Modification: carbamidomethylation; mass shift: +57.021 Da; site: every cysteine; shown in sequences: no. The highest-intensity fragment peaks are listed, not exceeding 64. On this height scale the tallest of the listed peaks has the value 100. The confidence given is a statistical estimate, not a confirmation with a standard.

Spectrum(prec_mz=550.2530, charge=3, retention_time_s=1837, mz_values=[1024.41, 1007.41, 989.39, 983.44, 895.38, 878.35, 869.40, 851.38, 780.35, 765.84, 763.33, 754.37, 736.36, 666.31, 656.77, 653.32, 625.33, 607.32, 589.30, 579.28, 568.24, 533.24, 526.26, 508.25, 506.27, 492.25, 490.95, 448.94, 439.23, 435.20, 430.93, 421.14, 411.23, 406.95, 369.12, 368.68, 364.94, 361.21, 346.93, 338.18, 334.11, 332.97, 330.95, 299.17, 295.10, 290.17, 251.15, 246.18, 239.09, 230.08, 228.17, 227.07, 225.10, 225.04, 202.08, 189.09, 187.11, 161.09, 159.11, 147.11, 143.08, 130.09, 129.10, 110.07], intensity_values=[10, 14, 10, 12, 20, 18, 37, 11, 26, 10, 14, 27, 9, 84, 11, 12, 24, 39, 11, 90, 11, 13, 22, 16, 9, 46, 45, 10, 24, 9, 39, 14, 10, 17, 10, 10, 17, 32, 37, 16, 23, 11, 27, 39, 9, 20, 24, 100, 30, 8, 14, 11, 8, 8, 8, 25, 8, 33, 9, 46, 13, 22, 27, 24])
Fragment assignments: 147.11 y1, 246.18 y2, 361.21 y3, 492.25 y4, 579.28 y5, 666.31 y6, 780.35 y7, 895.38 y8, 1024.41 y9, 189.09 b2, 439.23 b4, 526.26 b5, 625.33 b6, 754.37 b7, 869.40 b8, 435.20 b8++, 983.44 b9, 129.10 y1-H2O, 130.09 y1-NH3, 228.17 y2-H2O, 763.33 y7-NH3, 878.35 y8-NH3, 765.84 y14-NH3++, 508.25 b5-H2O, 607.32 b6-H2O, 736.36 b7-H2O, 368.68 b7-H2O++, 161.09 a2, 411.23 a4, 159.11 int SV-CO, 187.11 int SV, 202.08 int NS, 225.10 int HS, 230.08 int DN, 251.15 int LH, 334.11 int SMD, 338.18 int SLH, 421.14 int SSMD, 110.07 Imm-H
Sequence: TSLHSVEDNSSMDVK
Probability: 0.99
Modified residues: none
Formula: C66H109N19O28S
Theoretical neutral mass: 1647.7410 Da
Bond coverage: 12 of 14
Source protein: Uncharacterized protein KIAA0825 (KIAA0825, Q8IV33)
Measured neutral mass: 1647.737 Da
Order taken from the database: T1-S2, L3-H4

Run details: The sample was obtained from Homo sapiens. Proteins were subjected to digestion with trypsin. Fragmented using HCD.